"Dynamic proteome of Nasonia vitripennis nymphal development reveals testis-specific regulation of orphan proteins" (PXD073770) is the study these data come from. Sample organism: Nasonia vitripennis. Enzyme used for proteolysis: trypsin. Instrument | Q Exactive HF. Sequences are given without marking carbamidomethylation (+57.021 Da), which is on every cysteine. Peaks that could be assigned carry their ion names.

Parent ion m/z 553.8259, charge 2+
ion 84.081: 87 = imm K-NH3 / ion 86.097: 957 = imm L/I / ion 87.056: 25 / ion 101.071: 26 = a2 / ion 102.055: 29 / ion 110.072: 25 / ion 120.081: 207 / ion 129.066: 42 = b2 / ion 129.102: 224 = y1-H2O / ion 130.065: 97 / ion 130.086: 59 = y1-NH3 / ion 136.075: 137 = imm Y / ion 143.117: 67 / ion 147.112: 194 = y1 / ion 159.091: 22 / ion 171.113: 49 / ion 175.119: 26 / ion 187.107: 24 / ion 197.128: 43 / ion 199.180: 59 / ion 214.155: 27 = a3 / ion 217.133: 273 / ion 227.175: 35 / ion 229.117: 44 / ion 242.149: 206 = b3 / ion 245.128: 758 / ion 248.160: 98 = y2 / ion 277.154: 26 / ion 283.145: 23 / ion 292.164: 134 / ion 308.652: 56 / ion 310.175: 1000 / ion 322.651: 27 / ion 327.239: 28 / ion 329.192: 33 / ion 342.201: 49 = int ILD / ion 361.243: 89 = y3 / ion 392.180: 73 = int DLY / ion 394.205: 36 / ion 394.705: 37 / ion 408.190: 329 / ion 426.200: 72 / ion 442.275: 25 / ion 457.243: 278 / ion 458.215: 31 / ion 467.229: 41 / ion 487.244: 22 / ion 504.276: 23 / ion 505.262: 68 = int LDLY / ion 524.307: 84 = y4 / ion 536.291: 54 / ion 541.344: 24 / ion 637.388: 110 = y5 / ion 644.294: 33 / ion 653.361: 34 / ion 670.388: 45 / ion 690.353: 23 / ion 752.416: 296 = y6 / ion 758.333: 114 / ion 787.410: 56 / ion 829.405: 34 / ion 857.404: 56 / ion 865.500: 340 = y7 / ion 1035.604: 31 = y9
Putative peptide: AGILDLYLTK (0.99)
Modified residues: none; Calculated monoisotopic mass: 1105.6383 Da; Explained intensity: 42%; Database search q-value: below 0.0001; Species: Nasonia vitripennis; Neutral mass: 1105.637 Da; Order not fixed by the main ion series: none